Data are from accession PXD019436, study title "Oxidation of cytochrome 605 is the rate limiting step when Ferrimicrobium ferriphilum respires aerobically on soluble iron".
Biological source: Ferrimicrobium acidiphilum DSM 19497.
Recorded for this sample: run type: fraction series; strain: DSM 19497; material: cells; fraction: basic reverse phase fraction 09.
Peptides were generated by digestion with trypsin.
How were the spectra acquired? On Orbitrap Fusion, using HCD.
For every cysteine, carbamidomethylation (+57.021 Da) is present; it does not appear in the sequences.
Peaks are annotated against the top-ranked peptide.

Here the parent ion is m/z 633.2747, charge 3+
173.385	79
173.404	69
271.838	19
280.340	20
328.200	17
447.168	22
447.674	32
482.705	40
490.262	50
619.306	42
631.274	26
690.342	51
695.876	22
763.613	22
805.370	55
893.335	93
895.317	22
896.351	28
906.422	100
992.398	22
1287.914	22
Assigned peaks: {"490.262": "y4", "619.306": "y5", "690.342": "y6", "805.370": "y7", "906.422": "y8", "631.274": "b5", "893.335": "b7", "447.168": "b7++", "992.398": "b8"}
Matches:
1) TDREEM[Oxidation]DVTDAESVER, 0.90
Mods: oxidation on M6 | Molecular formula: C73H120N22O35S | Intensity explained: 54% | From protein: 3-oxoacyl-[acyl-carrier-protein] reductase FabG (fabG7, A0A0D8FR23) | Protein positions: 36-51 | Protein's organism: Ferrimicrobium acidiphilum | Observed mass: 1896.802 Da